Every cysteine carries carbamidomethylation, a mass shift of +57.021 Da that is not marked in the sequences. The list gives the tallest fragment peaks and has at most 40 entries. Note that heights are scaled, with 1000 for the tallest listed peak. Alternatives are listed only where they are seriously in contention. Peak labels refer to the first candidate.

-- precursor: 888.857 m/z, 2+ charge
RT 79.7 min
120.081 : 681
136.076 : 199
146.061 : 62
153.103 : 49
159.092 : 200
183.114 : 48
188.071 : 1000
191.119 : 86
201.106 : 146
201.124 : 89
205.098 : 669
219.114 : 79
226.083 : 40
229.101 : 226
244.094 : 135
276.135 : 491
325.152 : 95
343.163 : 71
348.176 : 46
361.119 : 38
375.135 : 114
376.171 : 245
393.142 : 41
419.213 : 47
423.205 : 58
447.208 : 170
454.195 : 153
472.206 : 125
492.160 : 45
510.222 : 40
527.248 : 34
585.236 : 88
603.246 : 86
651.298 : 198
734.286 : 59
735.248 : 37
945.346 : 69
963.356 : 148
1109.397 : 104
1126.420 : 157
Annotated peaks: 205.098 y1 +W, 276.135 y2 +A, 423.205 y3 +F, 651.298 y5 +PM, 343.163 b3 +EVN, 472.206 b4 +E, 603.246 b5 +M, 734.286 b6 +M, 963.356 b8 +ND, 1126.420 b9 +Y, 325.152 b3-18, 454.195 b4-18, 585.236 b5-18, 945.346 b8-18, 1109.397 b9-17, 201.124 a2, 191.119 internal-FA-28, 201.106 internal-PM-28, 219.114 internal-FA, 226.083 internal-NE-18, 229.101 internal-PM, 244.094 internal-NE, 361.119 internal-MND, 375.135 internal-NEM, 376.171 internal-PMF, 393.142 internal-NDY, 447.208 internal-PMFA, 492.160 internal-MMND, 120.081 F immonium, 136.076 Y immonium, 159.092 W immonium
Best match: EVNEMMNDYPMFAW (highly likely)
Formula: C79H109N17O24S3; Calculated mass: 1775.6994 Da; Stretches of unproven order: E1-N3, N7-D8, P10-M11

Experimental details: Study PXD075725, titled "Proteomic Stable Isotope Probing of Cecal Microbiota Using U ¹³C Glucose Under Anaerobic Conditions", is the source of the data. Conditions of this sample: organism: mouse cecal microbiota; treatment: 100% U-13C glucose labelling; medium: deoxygenated M9 medium with 0.3 g/L sodium thioglycolate; setting: anaerobic incubation. The proteins underwent trypsin digestion. How were the spectra acquired? On Orbitrap Fusion Lumos, using HCD.